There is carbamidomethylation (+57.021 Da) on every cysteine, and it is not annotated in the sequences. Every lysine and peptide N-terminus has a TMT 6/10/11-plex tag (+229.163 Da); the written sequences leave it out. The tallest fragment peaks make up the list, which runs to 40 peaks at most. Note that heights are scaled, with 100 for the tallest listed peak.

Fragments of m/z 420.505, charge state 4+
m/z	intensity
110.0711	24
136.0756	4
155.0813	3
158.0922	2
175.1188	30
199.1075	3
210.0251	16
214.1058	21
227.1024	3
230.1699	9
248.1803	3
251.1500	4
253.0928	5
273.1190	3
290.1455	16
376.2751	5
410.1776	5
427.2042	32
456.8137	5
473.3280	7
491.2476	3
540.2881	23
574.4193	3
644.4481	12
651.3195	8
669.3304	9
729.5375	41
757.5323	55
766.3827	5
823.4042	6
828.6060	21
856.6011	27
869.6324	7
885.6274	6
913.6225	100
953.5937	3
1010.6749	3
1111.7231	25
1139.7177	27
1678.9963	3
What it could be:
- KGLVGPELHDR, 99%
Mods: only the fixed ones
Chemical formula: C69[13C]8H129N19[15N]2O20
Share of listed intensity explained: 90%
Bonds covered: 9 of 10
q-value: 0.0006
From protein: Plectin (PLEC, Q15149)
Location: 3887-3897
Neutral mass: 1677.991 Da
Fragment ions:
175.12  y1
290.15  y2
427.20  y3
214.11  y3^2
540.29  y4
669.33  y5
766.38  y6
823.40  y7
644.45  b2
757.53  b3
856.60  b4
913.62  b5
1010.67  b6
1139.72  b7
158.09  y1-NH3
273.12  y2-NH3
410.18  y3-NH3
651.32  y5-H2O
729.54  a3
828.61  a4
885.63  a5
1111.72  a7
1679.00  precursor
155.08  int(GP)
199.11  int(PE-CO)
227.10  int(PE)
251.15  int(LH)
253.09  int(HD)
110.07  imm. H
230.17  whole tag

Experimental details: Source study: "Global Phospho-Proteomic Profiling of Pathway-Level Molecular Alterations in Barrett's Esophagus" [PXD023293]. The sample under study is from Homo sapiens. Experimental condition: material: esophageal biopsy; multiplexed: Barrett's esophagus, paired adjacent normal and non-Barrett's control biopsies. Cleavage enzyme: trypsin. MS/MS acquired on Q Exactive HF-X. Processing: isotope clusters collapsed and converted to charge 1; other peaks left as measured.